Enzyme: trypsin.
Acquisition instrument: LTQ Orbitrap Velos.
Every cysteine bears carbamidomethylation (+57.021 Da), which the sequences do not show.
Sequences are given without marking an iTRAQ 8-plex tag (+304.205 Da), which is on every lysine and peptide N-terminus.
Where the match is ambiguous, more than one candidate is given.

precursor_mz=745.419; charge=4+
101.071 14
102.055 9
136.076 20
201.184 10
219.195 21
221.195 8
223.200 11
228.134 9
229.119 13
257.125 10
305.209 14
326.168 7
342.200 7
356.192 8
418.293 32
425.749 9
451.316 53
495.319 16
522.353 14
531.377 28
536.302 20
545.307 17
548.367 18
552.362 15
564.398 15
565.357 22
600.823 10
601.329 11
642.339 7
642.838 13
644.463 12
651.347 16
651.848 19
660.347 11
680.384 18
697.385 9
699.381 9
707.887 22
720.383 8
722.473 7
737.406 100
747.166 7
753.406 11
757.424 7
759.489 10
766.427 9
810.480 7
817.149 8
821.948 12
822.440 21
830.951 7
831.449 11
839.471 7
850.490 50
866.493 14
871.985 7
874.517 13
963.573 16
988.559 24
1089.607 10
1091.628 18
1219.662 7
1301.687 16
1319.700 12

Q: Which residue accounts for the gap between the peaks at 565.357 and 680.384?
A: A residue mass of 115.027, that of aspartate (D), matches the observed gap of 115.027.

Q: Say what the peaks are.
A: y1 (451.316), y2 (565.357), y3 (680.384), y4 (737.406), y5 (850.490), y5++ (425.749), y6 (963.573), y7 (1091.628), b1 (418.293), b2 (531.377), b3 (644.463), b4 (759.489), b5 (874.517), b6 (988.559), b7 (1089.607), b9 (1319.700), y4-NH3 (720.383), b9-H2O (1301.687), int VQ (228.134), int LD (229.119), int QQ (257.125), int ILD (342.200), int VQQ (356.192), immonium Q (101.071), immonium E (102.055), intact tag (305.209)

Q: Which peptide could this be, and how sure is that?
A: IILDDNTETIVEVQQLLGDNK 0.99

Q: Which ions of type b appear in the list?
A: b1, b2, b3, b4, b5, b6, b7 and b9.

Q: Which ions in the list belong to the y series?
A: y1, y2, y3, y4, y5, y6 and y7.

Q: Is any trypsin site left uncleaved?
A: Zero missed sites.